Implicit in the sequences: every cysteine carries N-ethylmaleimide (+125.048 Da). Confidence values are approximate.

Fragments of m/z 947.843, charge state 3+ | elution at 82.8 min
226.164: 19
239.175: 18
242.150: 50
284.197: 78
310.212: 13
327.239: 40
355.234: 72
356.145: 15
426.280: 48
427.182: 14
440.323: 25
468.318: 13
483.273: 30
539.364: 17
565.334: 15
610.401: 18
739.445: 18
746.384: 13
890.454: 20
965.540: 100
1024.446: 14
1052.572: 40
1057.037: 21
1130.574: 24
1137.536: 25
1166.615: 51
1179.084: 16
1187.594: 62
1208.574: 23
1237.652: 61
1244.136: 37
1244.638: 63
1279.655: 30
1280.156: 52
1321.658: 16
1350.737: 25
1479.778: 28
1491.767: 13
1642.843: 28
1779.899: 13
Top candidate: LGLALNFSVFHYEIANSPEEAISLAK(+8.01)
P(correct): 90%
Mods: a heavy SILAC label on K26
Explained intensity: 91%
Bond coverage: 18 of 25
Annotation:
965.54: y9
284.20: b3
355.23: b4
1244.64: y22 2+ M+1
1187.59: y21 2+
1237.65: y12
1280.16: y23 2+ M+1
1166.62: y11
242.15: int. GLA
426.28: y4
327.24: a4
1052.57: y10
1244.14: y22 2+
1279.66: y23 2+
483.27: y9 2+
1642.84: y15
1479.78: y14
1350.74: y13
440.32: a5
1130.57: y20 2+
1057.04: y19 2+
890.45: y16 2+
226.16: y2
739.45: y7
610.40: y6
539.36: y5
1179.08: y21-NH3 2+
565.33: b6-NH3
356.15: int. PEE
427.18: int. PEEA
1491.77: b13
746.38: b13 2+
468.32: b5
1779.90: y16

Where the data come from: Digestion was done with trypsin. Tandem mass spectra were obtained on Q Exactive HF by means of HCD fragmentation.